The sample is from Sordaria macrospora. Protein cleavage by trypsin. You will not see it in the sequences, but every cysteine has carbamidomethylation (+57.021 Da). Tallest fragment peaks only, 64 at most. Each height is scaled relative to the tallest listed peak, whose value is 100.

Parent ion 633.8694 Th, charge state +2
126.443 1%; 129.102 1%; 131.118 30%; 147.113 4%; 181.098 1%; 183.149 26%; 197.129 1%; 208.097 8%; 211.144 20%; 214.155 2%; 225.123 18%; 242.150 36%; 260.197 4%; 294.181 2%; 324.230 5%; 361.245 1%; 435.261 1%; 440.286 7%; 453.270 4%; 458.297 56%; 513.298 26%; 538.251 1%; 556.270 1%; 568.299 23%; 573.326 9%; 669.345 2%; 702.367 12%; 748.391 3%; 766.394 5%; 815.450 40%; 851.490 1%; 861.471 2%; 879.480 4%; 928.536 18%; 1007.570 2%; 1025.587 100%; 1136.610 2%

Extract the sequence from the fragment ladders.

Charge 2+ and m/z 633.8694 put the neutral mass of the precursor at 1265.724 Da.

y ions read from the C-terminal end; the starting point is water plus a proton (19.018):
y1 147.113: +128.095 = K
y2 260.197: +113.084 = L/I
y3 361.245: +101.048 = T
y4 458.297: +97.052 = P
y5 573.326: +115.029 = D
y6 702.367: +129.041 = E
y7 815.450: +113.083 = L/I
y8 928.536: +113.086 = L/I
y9 1025.587: +97.051 = P
Delta (MH+ - last y): 241.14 = perhaps L/I + Q (order unknown)

These singly charged ions give only part of the sequence: <gap 241.14>PLLEDPTLK. I and L are not distinguished.

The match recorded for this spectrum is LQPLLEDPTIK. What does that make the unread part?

241.14: LQ, 241.143 by calculation
The whole peptide comes to 1265.723 Da, against 1265.724 measured.

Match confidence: high
Ion assignments: y1-H2O at 129.102, y1 at 147.113, internal-PL-CO at 183.149, internal-PL at 211.144, a2 at 214.155, b2-NH3 at 225.123, b2 at 242.150, y2 at 260.197, internal-PLL at 324.230, y3 at 361.245, b4-NH3 at 435.261, y4-H2O at 440.286, internal-PLLE at 453.270, y4 at 458.297, y9++ at 513.298, internal-PLLED at 568.299, y5 at 573.326, y6 at 702.367, y7 at 815.450, y8 at 928.536, y9-H2O at 1007.570, y9 at 1025.587, y10-NH3 at 1136.610